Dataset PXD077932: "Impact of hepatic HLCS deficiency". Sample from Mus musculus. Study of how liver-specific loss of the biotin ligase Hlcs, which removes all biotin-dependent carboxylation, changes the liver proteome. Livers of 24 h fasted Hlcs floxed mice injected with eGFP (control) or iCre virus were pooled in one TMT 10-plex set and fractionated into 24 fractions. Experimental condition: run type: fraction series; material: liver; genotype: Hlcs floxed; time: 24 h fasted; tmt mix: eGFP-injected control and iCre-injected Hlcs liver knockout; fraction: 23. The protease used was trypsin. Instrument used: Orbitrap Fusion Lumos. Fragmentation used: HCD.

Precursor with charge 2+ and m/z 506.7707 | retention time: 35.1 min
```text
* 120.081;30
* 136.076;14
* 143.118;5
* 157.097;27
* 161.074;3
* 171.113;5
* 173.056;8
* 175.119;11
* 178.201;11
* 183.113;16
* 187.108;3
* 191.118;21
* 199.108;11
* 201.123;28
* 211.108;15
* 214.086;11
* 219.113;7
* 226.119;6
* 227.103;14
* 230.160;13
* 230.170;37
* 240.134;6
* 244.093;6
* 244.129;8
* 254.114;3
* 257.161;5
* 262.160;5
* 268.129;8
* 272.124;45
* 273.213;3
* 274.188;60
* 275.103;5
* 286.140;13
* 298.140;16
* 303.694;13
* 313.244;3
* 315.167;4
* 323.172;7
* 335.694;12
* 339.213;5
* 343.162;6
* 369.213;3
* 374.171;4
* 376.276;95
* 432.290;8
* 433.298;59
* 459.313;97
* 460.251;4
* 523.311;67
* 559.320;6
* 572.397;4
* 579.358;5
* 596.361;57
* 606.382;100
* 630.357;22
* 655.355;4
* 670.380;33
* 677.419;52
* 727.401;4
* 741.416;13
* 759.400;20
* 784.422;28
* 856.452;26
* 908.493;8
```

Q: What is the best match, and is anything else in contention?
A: GDVAFM[Oxidation]K[TMT6plex] (prob. 99%)

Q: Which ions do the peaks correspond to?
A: 120.081 (Imm-F), 173.056 (b2), 230.170 (intact tag), 244.129 (a3), 254.114 (b3-H2O), 272.124 (b3), 286.140 (internal DVA), 315.167 (a4), 343.162 (b4), 376.276 (y1), 459.313 (y2-CH4SO), 523.311 (y2), 606.382 (y3-CH4SO), 670.380 (y3), 677.419 (y4-CH4SO), 741.416 (y4)